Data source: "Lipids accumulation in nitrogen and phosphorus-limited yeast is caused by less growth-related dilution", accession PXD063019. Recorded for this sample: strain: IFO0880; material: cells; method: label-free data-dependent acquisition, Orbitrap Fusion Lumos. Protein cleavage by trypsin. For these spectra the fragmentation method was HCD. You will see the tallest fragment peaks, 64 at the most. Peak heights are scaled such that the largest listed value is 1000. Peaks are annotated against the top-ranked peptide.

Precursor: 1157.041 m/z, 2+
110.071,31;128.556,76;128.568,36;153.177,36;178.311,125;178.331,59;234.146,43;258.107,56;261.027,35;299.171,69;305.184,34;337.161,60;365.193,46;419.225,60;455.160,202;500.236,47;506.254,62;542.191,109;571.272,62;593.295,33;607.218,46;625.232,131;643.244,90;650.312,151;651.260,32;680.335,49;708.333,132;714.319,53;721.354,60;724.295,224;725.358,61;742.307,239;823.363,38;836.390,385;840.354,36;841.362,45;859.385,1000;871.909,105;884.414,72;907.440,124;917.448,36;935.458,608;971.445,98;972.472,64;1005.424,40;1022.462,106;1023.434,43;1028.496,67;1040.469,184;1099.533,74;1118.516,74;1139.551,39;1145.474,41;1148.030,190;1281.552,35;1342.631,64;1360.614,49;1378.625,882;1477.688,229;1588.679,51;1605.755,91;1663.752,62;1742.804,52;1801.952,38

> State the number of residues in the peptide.
22 residues long.

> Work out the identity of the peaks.
234.146: y2, 305.184: y3, 419.225: y4, 506.254: y5, 593.295: y6, 650.312: y7, 721.354: y8, 884.414: y9, 971.445: y10, 1118.516: y11, 1281.552: y12, 1378.625: y13, 1477.688: y14, 1605.755: y15, 1742.804: y16, 871.909: y16^2+, 907.440: y17^2+, 1028.496: y19^2+, 1099.533: y21^2+, 258.107: b3, 500.236: b5, 571.272: b6, 708.333: b7, 836.390: b8, 935.458: b9, 1342.631: b12, 1663.752: b15, 1040.469: b20^2+, 1360.614: y13-18, 917.448: b9-18, 680.335: a7, 1148.030: p-18^2+, 337.161: internal AHQ, 365.193: internal HQV, 110.071: imm. H

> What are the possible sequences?
DAALEAHQVPYFSYAGSSNASK
Estimated confidence: almost certain

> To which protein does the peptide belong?
assimilatory sulfite reductase (NADPH) (AAT19DRAFT_10374, A0A2T0A0H7, Rhodotorula toruloides), residues 256 to 277 (not unique: other genes encoding it, 1).

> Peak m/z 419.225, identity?
The m/z 419.225 peak is y4, meaning the last 4 residues (NASK), charge 1+.